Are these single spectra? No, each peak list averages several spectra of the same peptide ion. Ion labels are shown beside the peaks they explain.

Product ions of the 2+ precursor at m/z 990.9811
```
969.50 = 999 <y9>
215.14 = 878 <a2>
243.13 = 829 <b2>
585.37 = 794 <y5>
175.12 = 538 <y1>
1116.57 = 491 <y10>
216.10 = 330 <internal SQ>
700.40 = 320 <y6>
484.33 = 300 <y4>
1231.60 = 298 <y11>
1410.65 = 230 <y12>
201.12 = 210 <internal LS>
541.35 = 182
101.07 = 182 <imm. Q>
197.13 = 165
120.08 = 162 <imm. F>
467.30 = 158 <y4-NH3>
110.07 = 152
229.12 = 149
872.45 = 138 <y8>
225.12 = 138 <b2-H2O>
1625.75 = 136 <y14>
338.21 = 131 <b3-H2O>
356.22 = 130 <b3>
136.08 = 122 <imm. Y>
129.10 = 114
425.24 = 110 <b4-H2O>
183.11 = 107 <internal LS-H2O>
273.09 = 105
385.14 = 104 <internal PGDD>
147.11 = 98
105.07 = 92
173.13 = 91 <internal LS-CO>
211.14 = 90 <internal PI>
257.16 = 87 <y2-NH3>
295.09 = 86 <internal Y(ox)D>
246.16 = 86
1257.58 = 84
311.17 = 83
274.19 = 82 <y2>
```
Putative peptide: ELLSQY(ox)DFPGDDTPIVR
Estimated probability: 99%
Mods: oxidation on Y6
Molecular formula: C88H133N21O31
Monoisotopic mass: 1979.9476 Da
Share of listed intensity explained: 86%
Order not fixed by the main ion series: E1-L2, S4-Q5, G10-D11, P14-I15

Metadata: The analysed material came from Escherichia coli. These are HCD spectra.